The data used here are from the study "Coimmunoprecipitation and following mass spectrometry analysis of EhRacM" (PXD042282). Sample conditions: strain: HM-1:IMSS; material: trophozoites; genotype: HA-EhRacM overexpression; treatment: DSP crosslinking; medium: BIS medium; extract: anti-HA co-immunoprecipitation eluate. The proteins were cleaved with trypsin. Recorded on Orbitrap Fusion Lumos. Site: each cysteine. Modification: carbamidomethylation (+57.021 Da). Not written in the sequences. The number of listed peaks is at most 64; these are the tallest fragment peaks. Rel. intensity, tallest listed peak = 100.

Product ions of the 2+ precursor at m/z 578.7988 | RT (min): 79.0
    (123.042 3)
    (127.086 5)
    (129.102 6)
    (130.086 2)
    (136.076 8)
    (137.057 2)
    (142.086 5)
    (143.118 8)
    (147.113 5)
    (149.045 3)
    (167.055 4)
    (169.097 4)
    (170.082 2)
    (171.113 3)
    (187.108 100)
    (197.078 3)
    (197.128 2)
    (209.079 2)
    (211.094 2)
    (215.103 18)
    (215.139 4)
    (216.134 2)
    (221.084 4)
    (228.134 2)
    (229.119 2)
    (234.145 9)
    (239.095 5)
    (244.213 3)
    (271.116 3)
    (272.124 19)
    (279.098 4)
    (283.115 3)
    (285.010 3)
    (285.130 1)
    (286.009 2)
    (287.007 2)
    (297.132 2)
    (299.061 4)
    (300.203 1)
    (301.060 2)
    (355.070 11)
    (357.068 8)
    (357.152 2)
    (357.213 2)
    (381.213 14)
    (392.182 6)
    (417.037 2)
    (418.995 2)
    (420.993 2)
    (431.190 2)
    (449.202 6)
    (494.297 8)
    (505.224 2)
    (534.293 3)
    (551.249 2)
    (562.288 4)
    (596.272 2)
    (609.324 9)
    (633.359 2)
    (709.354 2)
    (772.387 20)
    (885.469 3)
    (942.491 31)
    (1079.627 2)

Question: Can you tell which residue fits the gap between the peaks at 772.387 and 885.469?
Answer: Subtraction gives 113.082, which matches the residue mass of leucine or isoleucine (L/I) (113.084).

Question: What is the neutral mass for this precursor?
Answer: The value is 1155.583 Da, the product of (m/z − 1.00728) and 2.

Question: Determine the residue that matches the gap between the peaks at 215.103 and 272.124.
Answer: For a gap of 57.021, the match is glycine (G), with residue mass 57.021.

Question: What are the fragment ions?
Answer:
y1 147.113
y2 234.145
y3 381.213
y4 494.297
y5 609.324
y6 772.387
y7 885.469
y8 942.491
b2 215.103
b3 272.124
y1-H2O 129.102
y1-NH3 130.086
y2-H2O 216.134
a2 187.108
internal GL-CO 143.118
internal GL 171.113
internal DL 229.119
internal YD 279.098
internal LYD 392.182
internal GLYD 449.202
imm(Y) 136.076

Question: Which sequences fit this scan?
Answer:
1) DVGLYDLFSK [0.99]

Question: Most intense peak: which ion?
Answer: That's a2 at m/z 187.108, in other words the first 2 residues (DV), charge 1+, minus CO.

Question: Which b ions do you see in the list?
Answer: b2 and b3.

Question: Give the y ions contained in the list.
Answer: y1, y2, y3, y4, y5, y6, y7 and y8.

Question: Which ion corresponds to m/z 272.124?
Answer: The identity of the m/z 272.124 peak is b3: the first 3 residues (DVG), charge 1+.